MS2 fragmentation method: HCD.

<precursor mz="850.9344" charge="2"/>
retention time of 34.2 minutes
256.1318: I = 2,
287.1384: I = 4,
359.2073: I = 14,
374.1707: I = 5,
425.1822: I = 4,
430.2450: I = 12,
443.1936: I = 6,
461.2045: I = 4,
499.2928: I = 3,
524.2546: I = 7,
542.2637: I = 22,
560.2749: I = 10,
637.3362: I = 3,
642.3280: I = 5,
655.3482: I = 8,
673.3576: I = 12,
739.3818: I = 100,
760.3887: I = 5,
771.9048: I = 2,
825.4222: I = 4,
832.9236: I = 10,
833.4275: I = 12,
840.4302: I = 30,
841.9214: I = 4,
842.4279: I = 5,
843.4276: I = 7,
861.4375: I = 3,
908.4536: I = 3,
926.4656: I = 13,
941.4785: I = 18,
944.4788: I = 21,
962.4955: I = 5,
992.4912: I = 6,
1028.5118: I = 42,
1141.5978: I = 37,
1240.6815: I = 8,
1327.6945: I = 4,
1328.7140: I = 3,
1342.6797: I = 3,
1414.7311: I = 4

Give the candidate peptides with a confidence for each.
SAQSSVLSTTPPDAPSR
How sure: 99%
Alternative assignments: nothing close

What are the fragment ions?
739.38 = y7; 1028.51 = y10; 1141.60 = y11; 840.43 = y8; 542.26 = b6-H2O; 944.48 = b10-H2O; 941.48 = y9; 359.21 = y3; 673.36 = b7; 430.25 = y4; 560.27 = b6; 655.35 = b7-H2O; 843.43 = b9-H2O; 443.19 = b5-H2O; 842.43 = prec-NH3++; 760.39 = b8; 642.33 = y6; 374.17 = b4; 962.50 = b10; 287.14 = b3; 1414.73 = y14; 1327.69 = y13; 461.20 = b5; 861.44 = b9; 771.90 = y15++; 256.13 = internal-APS